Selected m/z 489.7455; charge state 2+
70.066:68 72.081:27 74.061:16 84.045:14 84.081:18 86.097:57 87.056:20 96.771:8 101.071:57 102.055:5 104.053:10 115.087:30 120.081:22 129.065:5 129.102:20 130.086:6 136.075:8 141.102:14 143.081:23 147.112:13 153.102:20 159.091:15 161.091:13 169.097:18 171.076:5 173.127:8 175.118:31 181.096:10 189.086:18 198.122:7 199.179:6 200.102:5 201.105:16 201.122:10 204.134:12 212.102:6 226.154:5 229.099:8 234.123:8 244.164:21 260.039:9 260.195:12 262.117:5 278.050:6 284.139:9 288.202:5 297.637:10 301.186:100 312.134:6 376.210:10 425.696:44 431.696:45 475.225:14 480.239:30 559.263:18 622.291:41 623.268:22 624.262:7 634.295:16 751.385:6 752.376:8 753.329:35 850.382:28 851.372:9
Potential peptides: {"TSNFID(cam)PK": "35%", "other": "65%"}
Precursor neutral mass: 977.476 Da
Peak assignments:
ion	m/z
imm P	70.066
a1	74.061
imm K-NH3	84.081
imm L/I	86.097
imm N	87.056
imm F	120.081
y1-H2O	129.102
y1-NH3	130.086
y1	147.112
a2	161.091
b2-H2O	171.076
b2	189.086
y2-H2O	226.154
y2	244.164

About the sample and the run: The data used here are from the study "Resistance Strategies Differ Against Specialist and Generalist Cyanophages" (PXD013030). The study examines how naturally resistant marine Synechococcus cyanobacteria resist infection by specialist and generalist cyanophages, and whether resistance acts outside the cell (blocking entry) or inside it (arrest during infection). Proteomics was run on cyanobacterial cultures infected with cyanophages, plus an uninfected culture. Experimental condition: organism: Synechococcus; treatment: cyanophage infection. Proteolysis was carried out with trypsin. Spectra were acquired by HCD fragmentation; the instrument was Q Exactive.